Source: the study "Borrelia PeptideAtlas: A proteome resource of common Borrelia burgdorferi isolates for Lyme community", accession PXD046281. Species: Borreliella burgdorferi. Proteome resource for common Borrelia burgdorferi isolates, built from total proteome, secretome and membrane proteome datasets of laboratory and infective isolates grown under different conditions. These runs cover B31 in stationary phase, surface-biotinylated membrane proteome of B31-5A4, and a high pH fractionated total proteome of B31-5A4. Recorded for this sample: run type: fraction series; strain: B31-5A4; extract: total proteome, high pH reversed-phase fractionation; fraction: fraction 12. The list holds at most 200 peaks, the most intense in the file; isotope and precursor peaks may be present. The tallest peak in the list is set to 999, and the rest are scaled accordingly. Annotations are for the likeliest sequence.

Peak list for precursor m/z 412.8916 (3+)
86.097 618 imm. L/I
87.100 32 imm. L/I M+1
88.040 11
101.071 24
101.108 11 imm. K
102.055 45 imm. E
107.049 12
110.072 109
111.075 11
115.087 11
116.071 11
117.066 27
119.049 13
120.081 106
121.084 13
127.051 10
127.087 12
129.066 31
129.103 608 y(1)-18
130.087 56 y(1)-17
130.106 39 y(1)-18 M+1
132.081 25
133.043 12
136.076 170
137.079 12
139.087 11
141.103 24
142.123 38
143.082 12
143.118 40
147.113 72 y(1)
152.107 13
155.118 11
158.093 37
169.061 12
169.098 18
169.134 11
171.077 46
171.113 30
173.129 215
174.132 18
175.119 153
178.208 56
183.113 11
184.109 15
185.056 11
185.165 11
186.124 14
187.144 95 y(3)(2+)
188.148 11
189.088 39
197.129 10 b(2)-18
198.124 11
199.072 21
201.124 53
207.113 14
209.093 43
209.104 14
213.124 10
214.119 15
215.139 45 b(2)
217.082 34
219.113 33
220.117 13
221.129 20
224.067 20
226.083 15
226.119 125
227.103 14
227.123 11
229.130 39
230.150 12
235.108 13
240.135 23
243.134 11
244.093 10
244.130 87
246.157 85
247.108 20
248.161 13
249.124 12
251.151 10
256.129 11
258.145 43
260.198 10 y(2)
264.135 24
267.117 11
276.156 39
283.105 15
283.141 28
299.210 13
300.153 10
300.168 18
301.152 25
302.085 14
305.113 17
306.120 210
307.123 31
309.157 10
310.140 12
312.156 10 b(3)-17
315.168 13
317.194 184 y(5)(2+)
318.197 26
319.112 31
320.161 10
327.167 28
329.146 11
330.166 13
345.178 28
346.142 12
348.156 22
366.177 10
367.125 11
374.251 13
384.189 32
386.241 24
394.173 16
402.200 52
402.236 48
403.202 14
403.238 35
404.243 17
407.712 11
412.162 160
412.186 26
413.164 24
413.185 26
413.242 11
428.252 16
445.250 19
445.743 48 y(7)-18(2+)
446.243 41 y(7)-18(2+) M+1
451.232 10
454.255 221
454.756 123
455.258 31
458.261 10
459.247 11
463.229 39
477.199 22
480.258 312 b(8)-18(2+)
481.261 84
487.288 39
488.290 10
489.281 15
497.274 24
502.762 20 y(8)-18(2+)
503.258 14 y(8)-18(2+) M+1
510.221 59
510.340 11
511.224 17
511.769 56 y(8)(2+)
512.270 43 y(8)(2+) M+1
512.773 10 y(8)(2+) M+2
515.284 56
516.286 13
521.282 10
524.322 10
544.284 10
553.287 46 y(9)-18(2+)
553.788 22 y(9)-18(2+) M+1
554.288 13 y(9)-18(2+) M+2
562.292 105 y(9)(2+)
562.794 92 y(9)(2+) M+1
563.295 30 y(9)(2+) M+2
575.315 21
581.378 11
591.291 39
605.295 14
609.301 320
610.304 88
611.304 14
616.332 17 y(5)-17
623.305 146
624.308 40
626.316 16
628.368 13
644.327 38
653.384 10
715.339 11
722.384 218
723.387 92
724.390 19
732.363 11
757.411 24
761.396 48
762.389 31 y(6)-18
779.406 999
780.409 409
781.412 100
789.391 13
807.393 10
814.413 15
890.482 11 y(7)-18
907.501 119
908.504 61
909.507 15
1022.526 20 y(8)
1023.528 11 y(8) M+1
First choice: LTNKM[+15.9949]MEILK 0.50 or LTNKMM[+15.9949]EILK 0.40
Observed mass: 1235.653 Da